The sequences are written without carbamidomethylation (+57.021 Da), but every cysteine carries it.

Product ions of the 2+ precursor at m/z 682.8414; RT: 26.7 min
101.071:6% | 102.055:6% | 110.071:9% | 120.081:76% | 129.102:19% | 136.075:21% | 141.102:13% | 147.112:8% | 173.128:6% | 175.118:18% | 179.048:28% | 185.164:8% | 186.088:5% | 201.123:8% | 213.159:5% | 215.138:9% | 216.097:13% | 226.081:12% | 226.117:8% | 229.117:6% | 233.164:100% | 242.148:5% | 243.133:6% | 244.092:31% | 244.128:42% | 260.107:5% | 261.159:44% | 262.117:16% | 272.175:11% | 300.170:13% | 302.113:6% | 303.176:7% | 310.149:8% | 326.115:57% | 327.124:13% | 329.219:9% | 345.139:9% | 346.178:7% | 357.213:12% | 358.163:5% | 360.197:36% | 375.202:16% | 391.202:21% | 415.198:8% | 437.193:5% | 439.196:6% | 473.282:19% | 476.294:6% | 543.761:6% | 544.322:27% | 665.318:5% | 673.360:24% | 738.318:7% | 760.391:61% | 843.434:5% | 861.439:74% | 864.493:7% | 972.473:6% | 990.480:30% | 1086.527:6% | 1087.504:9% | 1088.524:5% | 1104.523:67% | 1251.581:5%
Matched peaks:
175.118,y1 +R
303.176,y3 +GA
360.197,y4 +G
473.282,y5 +L
544.322,y6 +A
673.360,y7 +E
760.391,y8 +S
861.439,y9 +T
990.480,y10 +E
1104.523,y11 +N
1251.581,y12 +F
261.159,b2 +LF
375.202,b3 +N
843.434,y9-H2O
972.473,y10-H2O
1087.504,y11-NH3
543.761,y11-H2O^2+
233.164,a2
186.088,internal-GGA
216.097,internal-NE-CO
226.081,internal-NE-H2O
242.148,internal-ALG
244.092,internal-NE
262.117,internal-FN
345.139,internal-NET
102.055,Imm-E
120.081,Imm-F
Sequence: LFNETSEALGGAR
Estimated probability: 0.99
Modifications: none
Molecular formula: C58H93N17O21
Precursor error: -3.6 ppm
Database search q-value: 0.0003
Precursor neutral mass: 1363.668 Da

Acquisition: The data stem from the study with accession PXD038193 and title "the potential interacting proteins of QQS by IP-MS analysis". Species sampled: Arabidopsis thaliana. Sample conditions: material: anthers; time: flower stage 12-15; genotype: QQS overexpression (35S:QQS-Flag); extract: anti-FLAG immunoprecipitation. Protease for the digest: trypsin. Fragmentation: HCD; instrument: LTQ.